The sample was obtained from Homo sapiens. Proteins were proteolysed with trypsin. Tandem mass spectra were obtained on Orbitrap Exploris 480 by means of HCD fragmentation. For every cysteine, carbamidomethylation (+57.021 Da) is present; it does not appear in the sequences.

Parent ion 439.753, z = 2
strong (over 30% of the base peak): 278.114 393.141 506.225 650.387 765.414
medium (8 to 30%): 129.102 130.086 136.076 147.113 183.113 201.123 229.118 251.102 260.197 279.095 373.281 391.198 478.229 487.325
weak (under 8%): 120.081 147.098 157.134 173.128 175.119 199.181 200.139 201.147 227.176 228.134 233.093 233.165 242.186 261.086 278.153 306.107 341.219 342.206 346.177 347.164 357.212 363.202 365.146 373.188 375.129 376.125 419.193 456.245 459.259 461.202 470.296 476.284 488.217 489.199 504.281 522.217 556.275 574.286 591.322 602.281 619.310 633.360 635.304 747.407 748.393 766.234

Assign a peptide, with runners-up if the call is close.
{"LDYLNLK": 0.85}

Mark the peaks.
y1-H2O at 129.102 | y1-NH3 at 130.086 | immonium Y at 136.076 | y1 at 147.113 | internal LN-CO at 200.139 | a2 at 201.123 | internal LN at 228.134 | b2 at 229.118 | y2-H2O at 242.186 | y2 at 260.197 | internal LNL at 341.219 | y3-NH3 at 357.212 | internal YLN at 391.198 | y4-NH3 at 470.296 | y4 at 487.325 | internal YLNL at 504.281 | internal DYLN at 506.225 | b5-NH3 at 602.281 | b5 at 619.310 | y5-NH3 at 633.360 | y5 at 650.387 | y6-H2O at 747.407 | y6-NH3 at 748.393 | y6 at 765.414